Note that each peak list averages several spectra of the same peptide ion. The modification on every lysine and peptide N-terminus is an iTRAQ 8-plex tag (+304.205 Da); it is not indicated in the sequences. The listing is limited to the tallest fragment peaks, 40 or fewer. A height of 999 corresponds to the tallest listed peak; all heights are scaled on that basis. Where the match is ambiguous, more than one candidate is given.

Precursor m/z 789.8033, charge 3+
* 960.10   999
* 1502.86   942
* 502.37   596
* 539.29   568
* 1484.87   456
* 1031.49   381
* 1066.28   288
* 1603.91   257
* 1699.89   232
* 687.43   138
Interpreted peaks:
| m/z | ion |
|---|---|
| 502.37 | b2-H2O |
| 1484.87 | b11-H2O |
| 1502.86 | b11 |
| 1603.91 | b12 |
| 1699.89 | b13-NH3 |
Best candidate: QSNILEDLATLTLLSK [weak]

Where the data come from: The biological material was derived from Arabidopsis thaliana. Tandem mass spectra were obtained by CID. Expect fragment mass errors of up to 0.5 m/z.